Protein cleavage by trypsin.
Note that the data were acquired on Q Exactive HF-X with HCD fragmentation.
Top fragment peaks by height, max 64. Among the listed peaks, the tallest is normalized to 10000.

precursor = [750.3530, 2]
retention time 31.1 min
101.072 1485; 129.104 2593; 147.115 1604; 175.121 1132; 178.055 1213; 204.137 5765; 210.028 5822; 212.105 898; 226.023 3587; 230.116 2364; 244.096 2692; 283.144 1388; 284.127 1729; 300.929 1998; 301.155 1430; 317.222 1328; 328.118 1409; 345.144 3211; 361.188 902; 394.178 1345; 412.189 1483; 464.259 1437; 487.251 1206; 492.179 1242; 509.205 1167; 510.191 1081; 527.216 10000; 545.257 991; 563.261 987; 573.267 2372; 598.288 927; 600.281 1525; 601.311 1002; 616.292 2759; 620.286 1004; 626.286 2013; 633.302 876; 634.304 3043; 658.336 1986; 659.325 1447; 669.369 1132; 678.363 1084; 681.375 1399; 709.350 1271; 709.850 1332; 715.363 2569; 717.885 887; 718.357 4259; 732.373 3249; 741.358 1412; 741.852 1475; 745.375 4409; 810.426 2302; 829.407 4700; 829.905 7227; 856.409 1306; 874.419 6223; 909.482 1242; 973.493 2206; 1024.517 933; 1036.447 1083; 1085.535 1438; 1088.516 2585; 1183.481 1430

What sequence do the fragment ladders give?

Precursor m/z 750.3530 at 2+ works out to 1498.691 Da neutral mass.

The y series is read from the C-terminus and starts from water plus a proton (19.018):
y1 147.115: +128.097 = K
y2 204.137: +57.022 = G
y3 317.222: +113.085 = L/I
y4 464.259: +147.037 = M(+15.99)
y6 658.336: +194.077 = maybe G + H; order not shown
y7 745.375: +87.039 = S
y8 874.419: +129.044 = E
y9 973.493: +99.074 = V
y10 1088.516: +115.023 = D
What is left from the last y ion to MH+: 411.18 = unidentified residues

b series (read from the N-terminus; start 1.007, a proton):
b? 284.127: +283.120 = maybe P + W; order not shown
b? 412.189: +128.062 = Q
b? 527.216: +115.027 = D
b? 626.286: +99.070 = V
b? 1036.447: +410.161 = unidentified residues
b? 1183.481: +147.034 = M(+15.99)
Spacing between the final b ion and MH+ minus water: 298.21 = unidentified residues

That gives {283.120}QDVES{194.077}M(ox)LGK; these steps do not settle the rest. Each L may be isoleucine.

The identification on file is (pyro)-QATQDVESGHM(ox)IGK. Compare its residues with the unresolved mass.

(pyro)-QAT weighs 283.117, for the gap of 283.120.
GH weighs 194.080, for the gap of 194.077.
Its calculated mass is 1498.672 Da, and the precursor gives 1498.691.

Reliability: 99%
Ion assignments: 147.115 -> y1; 204.137 -> y2; 317.222 -> y3; 464.259 -> y4; 658.336 -> y6; 745.375 -> y7; 874.419 -> y8; 973.493 -> y9; 487.251 -> y9^2+; 1088.516 -> y10; 284.127 -> b3; 412.189 -> b4; 527.216 -> b5; 626.286 -> b6; 1036.447 -> b10; 1183.481 -> b11; 129.104 -> y1-18; 681.375 -> y7-64; 810.426 -> y8-64; 856.409 -> y8-18; 1024.517 -> y10-64; 600.281 -> y11-17^2+; 394.178 -> b4-18; 509.205 -> b5-18; 510.191 -> b5-17; 598.288 -> a6; 718.357 -> prec-64^2+; 283.144 -> internal-ATQ-18; 301.155 -> internal-ATQ; 345.144 -> internal-TQD; 101.072 -> immonium Q